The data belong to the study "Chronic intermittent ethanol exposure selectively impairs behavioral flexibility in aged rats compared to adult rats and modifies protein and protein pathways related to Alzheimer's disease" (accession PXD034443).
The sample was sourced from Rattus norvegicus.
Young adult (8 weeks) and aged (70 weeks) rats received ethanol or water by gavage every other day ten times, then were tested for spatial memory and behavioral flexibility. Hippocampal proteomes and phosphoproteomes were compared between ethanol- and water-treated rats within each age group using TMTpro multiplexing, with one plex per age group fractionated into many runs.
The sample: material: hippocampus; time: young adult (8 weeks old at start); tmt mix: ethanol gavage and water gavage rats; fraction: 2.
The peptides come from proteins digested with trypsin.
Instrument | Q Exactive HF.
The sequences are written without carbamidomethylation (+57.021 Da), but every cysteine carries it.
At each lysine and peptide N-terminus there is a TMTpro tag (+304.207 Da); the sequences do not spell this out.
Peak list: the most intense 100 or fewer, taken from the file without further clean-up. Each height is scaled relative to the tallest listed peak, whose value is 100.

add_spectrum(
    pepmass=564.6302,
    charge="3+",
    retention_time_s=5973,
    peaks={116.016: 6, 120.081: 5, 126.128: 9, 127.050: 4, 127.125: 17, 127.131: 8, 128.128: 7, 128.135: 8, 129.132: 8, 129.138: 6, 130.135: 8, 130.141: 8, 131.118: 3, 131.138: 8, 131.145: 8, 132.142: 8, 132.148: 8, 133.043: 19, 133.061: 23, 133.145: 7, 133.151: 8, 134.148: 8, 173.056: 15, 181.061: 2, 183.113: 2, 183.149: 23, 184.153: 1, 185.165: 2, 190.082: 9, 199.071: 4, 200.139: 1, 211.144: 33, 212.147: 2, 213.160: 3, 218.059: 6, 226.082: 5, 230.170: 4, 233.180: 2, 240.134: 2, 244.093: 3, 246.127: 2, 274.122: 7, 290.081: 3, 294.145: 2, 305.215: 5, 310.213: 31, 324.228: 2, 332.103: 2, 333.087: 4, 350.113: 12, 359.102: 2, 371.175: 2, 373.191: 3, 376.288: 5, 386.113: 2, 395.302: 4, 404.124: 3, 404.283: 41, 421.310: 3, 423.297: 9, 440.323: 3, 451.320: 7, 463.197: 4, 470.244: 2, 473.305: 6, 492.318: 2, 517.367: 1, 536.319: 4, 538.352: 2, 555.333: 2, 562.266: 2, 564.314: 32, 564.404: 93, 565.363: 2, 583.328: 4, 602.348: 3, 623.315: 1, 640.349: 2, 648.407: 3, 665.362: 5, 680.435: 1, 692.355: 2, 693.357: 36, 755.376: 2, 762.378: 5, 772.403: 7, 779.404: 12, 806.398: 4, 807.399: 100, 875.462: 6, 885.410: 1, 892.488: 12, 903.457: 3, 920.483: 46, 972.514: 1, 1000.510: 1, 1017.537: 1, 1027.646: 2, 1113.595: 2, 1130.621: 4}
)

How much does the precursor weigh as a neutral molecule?
Subtract 1.00728 from the m/z and multiply the result by 3: 1690.869 Da.

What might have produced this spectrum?
VCENIPIVLCGN
Posterior probability: 99%

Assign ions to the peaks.
126.13 -> tag reporter, 127.13 -> tag reporter, 127.13 -> tag reporter, 128.13 -> tag reporter, 128.14 -> tag reporter, 129.13 -> tag reporter, 129.14 -> tag reporter, 130.14 -> tag reporter, 130.14 -> tag reporter, 131.14 -> tag reporter, 131.15 -> tag reporter, 132.14 -> tag reporter, 132.15 -> tag reporter, 133.04 -> imm. C(cam), 133.15 -> tag reporter, 133.15 -> tag reporter, 134.15 -> tag reporter, 173.06 -> y2-NH3, 183.15 -> internal IP-CO, 184.15 -> internal IP-CO iso1, 185.17 -> internal IV-CO, 190.08 -> y2, 211.14 -> internal IP, 212.15 -> internal IP iso1, 213.16 -> internal IV, 218.06 -> internal CG, 226.08 -> internal EN-H2O, 244.09 -> internal EN, 246.13 -> internal LC-CO, 274.12 -> internal LC, 290.08 -> internal CE, 305.22 -> cleaved tag, 310.21 -> internal PIV, 324.23 -> internal IPI, 332.10 -> y3-H2O, 333.09 -> y3-NH3, 350.11 -> y3, 373.19 -> internal VLC, 376.29 -> a1, 386.11 -> internal CEN-H2O, 404.12 -> internal CEN, 404.28 -> b1, 423.30 -> internal IPIV, 463.20 -> y4, 536.32 -> a2, 562.27 -> y5, 583.33 -> internal PIVLC, 640.35 -> internal PIVLCG, 665.36 -> a3, 693.36 -> b3, 755.38 -> y7-NH3, 772.40 -> y7, 779.40 -> a4, 807.40 -> b4, 892.49 -> a5, 903.46 -> b5-NH3, 920.48 -> b5, 1000.51 -> b6-NH3, 1017.54 -> b6, 1113.60 -> b7-NH3, 1130.62 -> b7

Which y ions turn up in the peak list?
y2, y3, y4, y5 and y7.

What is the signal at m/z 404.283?
The m/z 404.283 peak is b1, meaning the first residue (V), charge 1+.

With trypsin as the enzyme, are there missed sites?
Missed cleavages: none.